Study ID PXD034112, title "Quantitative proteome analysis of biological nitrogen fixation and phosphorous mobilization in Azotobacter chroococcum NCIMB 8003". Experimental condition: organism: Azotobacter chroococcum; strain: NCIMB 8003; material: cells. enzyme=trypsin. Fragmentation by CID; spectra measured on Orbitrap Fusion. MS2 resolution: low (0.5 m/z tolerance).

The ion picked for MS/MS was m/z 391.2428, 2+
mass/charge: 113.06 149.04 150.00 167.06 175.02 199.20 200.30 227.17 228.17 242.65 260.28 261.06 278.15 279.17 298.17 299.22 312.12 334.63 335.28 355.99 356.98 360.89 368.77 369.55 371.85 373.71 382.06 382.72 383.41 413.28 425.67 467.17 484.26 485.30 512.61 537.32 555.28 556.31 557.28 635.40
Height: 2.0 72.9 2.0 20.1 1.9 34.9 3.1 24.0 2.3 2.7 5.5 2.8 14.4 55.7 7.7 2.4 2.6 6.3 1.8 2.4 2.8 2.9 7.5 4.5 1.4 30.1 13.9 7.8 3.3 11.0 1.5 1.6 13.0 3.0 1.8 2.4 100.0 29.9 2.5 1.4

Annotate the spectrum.
y2: 312.12
y3: 413.28
y4: 484.26
y4^2+: 242.65
y5: 555.28
y5^2+: 278.15
b2: 227.17
b3: 298.17
y5-H2O: 537.32
a2: 199.20
precursor-H2O^2+: 382.06
y4 13C: 485.30
y5 13C: 556.31

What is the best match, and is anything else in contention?
LIAATHR - 0.98